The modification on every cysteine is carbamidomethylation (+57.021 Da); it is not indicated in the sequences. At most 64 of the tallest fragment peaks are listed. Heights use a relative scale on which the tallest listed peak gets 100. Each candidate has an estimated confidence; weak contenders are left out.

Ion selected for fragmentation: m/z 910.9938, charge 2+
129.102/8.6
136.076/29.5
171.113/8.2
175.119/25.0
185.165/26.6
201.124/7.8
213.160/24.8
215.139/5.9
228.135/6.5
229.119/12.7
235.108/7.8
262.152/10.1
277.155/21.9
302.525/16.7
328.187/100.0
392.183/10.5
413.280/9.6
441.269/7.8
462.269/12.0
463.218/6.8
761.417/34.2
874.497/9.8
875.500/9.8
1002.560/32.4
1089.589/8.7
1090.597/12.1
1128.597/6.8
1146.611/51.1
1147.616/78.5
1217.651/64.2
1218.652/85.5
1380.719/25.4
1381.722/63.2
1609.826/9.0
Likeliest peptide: VLDLYAGSGALGLESLSR - 0.99
Mods: none
Formula: C80H133N21O27
Error: +2.8 ppm
Matched intensity: 75%
Bonds covered: 12 of 17
Neutral mass: 1819.973 Da
Marked peaks: Imm-Y at 136.08, internal LG at 171.11, y(1) at 175.12, a(2) at 185.17, internal SL at 201.12, b(2) at 213.16, internal LD at 229.12, internal YA at 235.11, y(2) at 262.15, internal LY at 277.16, b(3) at 328.19, internal DLY at 392.18, b(4) at 441.27, y(4) at 462.27, internal DLYA at 463.22, y(7) at 761.42, y(8) at 874.50, y(8) M+1 at 875.50, y(10) at 1002.56, y(11) at 1089.59, y(12)-18 at 1128.60, y(12) at 1146.61, y(13) at 1217.65, y(13) M+1 at 1218.65, y(14) at 1380.72

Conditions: Sample: Microbacterium sp. Sample details: strain: HG3. Digest: trypsin. MS/MS acquired on Q Exactive HF.